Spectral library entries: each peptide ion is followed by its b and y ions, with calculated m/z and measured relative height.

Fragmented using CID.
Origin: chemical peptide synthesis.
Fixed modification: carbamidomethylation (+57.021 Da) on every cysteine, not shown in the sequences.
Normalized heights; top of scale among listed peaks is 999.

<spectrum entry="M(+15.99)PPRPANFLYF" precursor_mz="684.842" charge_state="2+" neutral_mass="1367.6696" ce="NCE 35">
<mz_values>245.095 298.155 329.150 333.673 342.148 442.234 464.229 498.249 514.272 520.771 562.798 589.302 595.302 602.303 611.324 666.339 774.382 780.382 871.435 927.451 1027.536 1040.535 1124.589 1203.598 1221.641</mz_values>
<intensity_values>5 7 185 5 52 22 73 81 31 301 104 133 39 999 111 996 9 40 73 106 10 561 16 24 7</intensity_values>
<label>"b2" "b5 2+" "y2" "b6 2+" "b3" "y3" "b8 2+" "b4" "y8 2+" "b9 2+" "y9 2+" "y4" "b5" "b10 2+" "y10 2+" "b6" "y6" "b7" "y7" "b8" "y8" "b9" "y9" "b10" "y10"</label>
</spectrum>

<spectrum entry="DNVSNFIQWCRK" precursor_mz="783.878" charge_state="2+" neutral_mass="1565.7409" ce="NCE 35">
<mz_values>230.077 303.214 329.146 416.178 463.245 519.271 530.221 576.293 619.809 649.324 669.343 677.289 710.825 726.364 777.382 790.373 890.466 918.432 1037.535 1104.511 1151.578 1238.610 1264.542 1337.678 1420.643</mz_values>
<intensity_values>90 108 66 61 198 17 37 127 472 692 310 215 60 999 439 22 468 76 254 35 189 402 16 24 76</intensity_values>
<label>"b2" "y2" "b3" "b4" "y3" "y7 2+" "b5" "y8 2+" "y9 2+" "y4" "y10 2+" "b6" "b11 2+" "y11 2+" "y5" "b7" "y6" "b8" "y7" "b9" "y8" "y9" "b10" "y10" "b11"</label>
</spectrum>

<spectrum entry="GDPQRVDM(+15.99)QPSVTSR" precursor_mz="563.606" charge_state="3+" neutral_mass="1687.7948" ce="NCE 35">
<mz_values>173.056 175.119 182.103 231.637 262.151 270.108 275.153 323.680 327.172 363.199 384.685 387.709 398.167 458.203 461.227 462.267 518.740 522.232 549.299 554.268 568.274 570.759 614.275 646.325 646.352 653.337 663.809 710.354 714.333 757.849 758.880 768.363 774.410 915.399 921.446 1036.473 1043.458 1135.541</mz_values>
<intensity_values>34 5 2 2 20 8 9 266 16 114 5 30 20 145 140 135 169 642 248 258 4 16 114 999 999 133 42 48 78 29 842 97 97 58 16 8 143 2</intensity_values>
<label>"b2" "y1" "y3 2+" "y4 2+" "y2" "b3" "y5 2+" "y6 2+" "b6 2+" "y3" "b7 2+" "y7 2+" "b4" "b8 2+" "y8 2+" "y4" "y9 2+" "b9 2+" "y5" "b5" "y10 2+" "b10 2+" "b11 2+" "y11 2+" "y6" "b6" "b12 2+" "y12 2+" "b13 2+" "b14 2+" "y13 2+" "b7" "y7" "b8" "y8" "y9" "b9" "y10"</label>
</spectrum>

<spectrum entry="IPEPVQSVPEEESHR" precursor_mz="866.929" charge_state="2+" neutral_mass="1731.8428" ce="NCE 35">
<mz_values>312.178 340.187 399.210 437.239 442.199 491.733 528.253 535.249 536.308 599.278 657.295 664.366 697.339 751.398 761.860 779.873 786.338 810.387 850.467 883.390 947.520 982.459 1069.491 1076.562 1197.549 1205.605 1296.618 1334.647 1393.671 1421.679 1522.713 1558.738 1619.766</mz_values>
<intensity_values>22 38 62 10 16 18 67 2 27 48 84 83 542 26 117 13 38 376 257 999 9 168 301 24 116 21 23 15 200 7 51 55 2</intensity_values>
<label>"y2" "b3" "y3" "b4" "y7 2+" "y8 2+" "y4" "y9 2+" "b5" "y10 2+" "y5" "b6" "y12 2+" "b7" "y13 2+" "b14 2+" "y6" "y14 2+" "b8" "y7" "b9" "y8" "y9" "b10" "y10" "b11" "y11" "b12" "y12" "b13" "y13" "b14" "y14"</label>
</spectrum>

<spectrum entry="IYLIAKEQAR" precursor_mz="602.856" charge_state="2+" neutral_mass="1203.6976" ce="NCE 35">
<mz_values>175.119 246.156 277.155 316.180 351.698 351.731 374.215 390.239 408.240 416.252 464.782 480.282 503.257 503.323 546.314 574.360 631.352 702.389 702.455 815.473 831.497 928.557 959.556 1030.593 1091.621</mz_values>
<intensity_values>9 32 501 14 36 36 117 464 106 24 593 1 493 493 271 98 473 999 999 540 68 339 22 43 14</intensity_values>
<label>"y1" "y2" "b2" "y5 2+" "y6 2+" "b6 2+" "y3" "b3" "y7 2+" "b7 2+" "y8 2+" "b8 2+" "y4" "b4" "y9 2+" "b5" "y5" "y6" "b6" "y7" "b7" "y8" "b8" "b9" "y9"</label>
</spectrum>

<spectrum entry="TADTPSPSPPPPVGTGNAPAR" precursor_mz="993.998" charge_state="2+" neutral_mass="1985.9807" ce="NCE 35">
<mz_values>288.119 343.209 389.167 414.246 470.254 486.219 518.780 528.289 567.307 573.251 585.310 615.833 659.349 670.304 686.358 707.875 743.379 751.392 757.336 799.918 842.448 850.442 854.389 907.955 939.501 951.442 1036.553 1048.495 1133.606 1145.547 1230.659 1244.616 1301.637 1317.691 1402.685 1414.744 1459.706 1501.776 1573.749 1598.828 1644.786 1699.876 1741.839 1812.876 1814.903</mz_values>
<intensity_values>4 70 41 29 12 10 57 17 14 85 88 419 6 9 53 94 161 27 227 999 20 295 43 102 74 43 119 23 200 4 999 76 20 45 33 391 5 38 23 54 74 1 4 24 11</intensity_values>
<label>"b3" "y3" "b4" "y4" "y10 2+" "b5" "y11 2+" "y5" "y12 2+" "b6" "y6" "y13 2+" "y14 2+" "b7" "y7" "y15 2+" "y8" "y16 2+" "b8" "y17 2+" "y9" "y18 2+" "b9" "y19 2+" "y10" "b10" "y11" "b11" "y12" "b12" "y13" "b13" "b14" "y14" "b15" "y15" "b16" "y16" "b17" "y17" "b18" "y18" "b19" "b20" "y19"</label>
</spectrum>

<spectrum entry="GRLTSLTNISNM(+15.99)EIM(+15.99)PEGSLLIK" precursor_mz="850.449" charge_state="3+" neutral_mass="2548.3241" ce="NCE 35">
<mz_values>258.150 260.197 287.202 327.214 365.216 373.281 380.234 428.262 428.761 486.365 502.278 515.294 522.296 573.397 579.317 623.342 628.378 630.419 652.835 696.859 717.356 729.425 753.881 759.461 773.898 797.397 843.468 856.514 910.960 956.552 960.464 961.484 1003.549 1018.026 1032.490 1043.584 1061.542 1089.032 1112.066 1116.633 1145.574 1157.627 1168.608 1202.117 1245.676 1246.659 1304.663 1392.711 1433.705 1506.754 1546.789 1593.786 1693.825</mz_values>
<intensity_values>19 47 9 27 28 101 39 136 136 57 162 67 56 75 91 59 159 417 311 130 442 302 544 672 570 499 78 883 184 486 237 129 999 133 135 171 64 178 69 284 273 203 53 590 92 148 68 53 29 15 34 61 92</intensity_values>
<label>"b5 2+" "y2" "y5 2+" "b3" "b7 2+" "y3" "y7 2+" "b4" "y8 2+" "y4" "y9 2+" "b5" "b10 2+" "y5" "b11 2+" "y11 2+" "b6" "y6" "b12 2+" "y12 2+" "b13 2+" "b7" "y13 2+" "y7" "b14 2+" "y14 2+" "b8" "y8" "y16 2+" "b9" "b17 2+" "y17 2+" "y9" "y18 2+" "b19 2+" "b10" "y19 2+" "b20 2+" "y20 2+" "y10" "b21 2+" "b11" "y21 2+" "b22 2+" "y11" "y22 2+" "b12" "y12" "b13" "y13" "b14" "y14" "b15"</label>
</spectrum>

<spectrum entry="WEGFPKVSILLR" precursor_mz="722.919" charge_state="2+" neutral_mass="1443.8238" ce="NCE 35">
<mz_values>288.203 316.129 373.151 373.187 401.287 414.787 463.313 466.237 514.371 520.219 536.847 565.358 579.321 601.403 617.272 629.880 635.863 700.472 745.367 828.567 844.435 925.619 931.467 1044.551 1072.688 1129.709 1157.635 1258.752 1270.719</mz_values>
<intensity_values>26 96 122 122 17 7 174 1 17 56 48 506 6 136 6 82 10 177 10 41 34 999 8 10 31 175 14 12 31</intensity_values>
<label>"y2" "b2" "b3" "b6 2+" "y3" "y7 2+" "y8 2+" "b8 2+" "y4" "b4" "y9 2+" "y10 2+" "b10 2+" "y5" "b5" "y11 2+" "b11 2+" "y6" "b6" "y7" "b7" "y8" "b8" "b9" "y9" "y10" "b10" "y11" "b11"</label>
</spectrum>

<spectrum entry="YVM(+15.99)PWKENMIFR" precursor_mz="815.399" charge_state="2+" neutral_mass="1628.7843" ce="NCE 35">
<mz_values>263.139 322.187 405.202 410.174 411.204 435.271 469.250 507.227 532.747 562.289 566.312 610.816 654.809 680.355 684.334 693.307 728.344 733.868 809.397 937.492 950.444 1064.487 1123.572 1195.527 1220.625 1308.612 1367.660 1455.680 1466.728</mz_values>
<intensity_values>38 33 2 159 22 28 9 7 6 40 30 366 11 154 583 26 12 60 167 190 22 9 61 7 999 12 34 20 1</intensity_values>
<label>"b2" "y2" "y6 2+" "b3" "b6 2+" "y3" "y7 2+" "b4" "b8 2+" "y8 2+" "y4" "y9 2+" "b10 2+" "y5" "y10 2+" "b5" "b11 2+" "y11 2+" "y6" "y7" "b7" "b8" "y8" "b9" "y9" "b10" "y10" "b11" "y11"</label>
</spectrum>

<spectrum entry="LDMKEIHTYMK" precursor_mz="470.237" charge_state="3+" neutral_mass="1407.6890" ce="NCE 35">
<mz_values>147.113 221.112 229.118 278.153 309.152 340.165 360.159 365.694 396.707 434.223 461.229 484.747 488.254 525.276 542.264 566.279 590.796 617.296 631.799 648.310 679.323 730.380 792.407 867.439 921.450 968.487 1049.545 1131.550</mz_values>
<intensity_values>33 2 190 21 12 65 13 9 439 162 879 39 43 165 202 84 999 292 133 489 52 47 48 10 44 5 4 5</intensity_values>
<label>"y1" "y3 2+" "b2" "y2" "b5 2+" "y5 2+" "b3" "b6 2+" "y6 2+" "b7 2+" "y7 2+" "b8 2+" "b4" "y8 2+" "y4" "b9 2+" "y9 2+" "b5" "b10 2+" "y10 2+" "y5" "b6" "y6" "b7" "y7" "b8" "y8" "b9"</label>
</spectrum>